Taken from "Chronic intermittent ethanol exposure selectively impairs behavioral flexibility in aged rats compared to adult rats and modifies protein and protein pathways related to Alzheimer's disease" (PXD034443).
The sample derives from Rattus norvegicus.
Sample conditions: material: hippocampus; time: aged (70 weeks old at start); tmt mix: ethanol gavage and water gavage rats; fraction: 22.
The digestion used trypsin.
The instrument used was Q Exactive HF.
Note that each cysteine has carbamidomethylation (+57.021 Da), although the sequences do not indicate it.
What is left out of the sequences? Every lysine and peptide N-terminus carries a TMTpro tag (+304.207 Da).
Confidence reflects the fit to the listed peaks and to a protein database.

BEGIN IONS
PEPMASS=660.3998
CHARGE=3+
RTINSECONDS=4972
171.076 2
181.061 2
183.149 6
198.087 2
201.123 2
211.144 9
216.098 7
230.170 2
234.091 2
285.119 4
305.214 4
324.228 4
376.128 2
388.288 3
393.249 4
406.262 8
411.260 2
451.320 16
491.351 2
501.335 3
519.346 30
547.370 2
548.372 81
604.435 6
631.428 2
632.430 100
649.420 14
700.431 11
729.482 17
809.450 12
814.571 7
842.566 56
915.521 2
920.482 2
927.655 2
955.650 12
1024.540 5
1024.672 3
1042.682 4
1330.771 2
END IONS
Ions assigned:
| m/z | ion |
|---|---|
| 451.320 | y1 +K |
| 548.372 | y2 +P |
| 649.420 | y3 +T |
| 809.450 | y4 +C |
| 1024.540 | y6 +SQ |
| 406.262 | b1 +T |
| 519.346 | b2 +I |
| 632.430 | b3 +I |
| 729.482 | b4 +P |
| 842.566 | b5 +L |
| 955.650 | b6 +I |
| 1042.682 | b7 +S |
| 1330.771 | b9 +QC |
| 920.482 | y5-NH3 |
| 501.335 | b2-H2O |
| 1024.672 | b7-H2O |
| 491.351 | a2 |
| 604.435 | a3 |
| 814.571 | a5 |
| 927.655 | a6 |
| 183.149 | int IP-CO |
| 198.087 | int SQ-H2O |
| 201.123 | int IS |
| 211.144 | int IP |
| 216.098 | int SQ |
| 324.228 | int IIP |
| 376.128 | int SQC |
| 411.260 | int PLIS |
| 305.214 | intact tag |
Proposed peptides:
1. TIIPLISQCTPK: 0.99
Molecular formula: C77[13C]14H157N17[15N]4O24S; Precursor mass error: -0.3 ppm; Explained intensity: 92%; Cleavages seen: 11 of 11; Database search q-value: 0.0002; Neutral mass: 1978.178 Da; Residues whose order the peaks leave open: none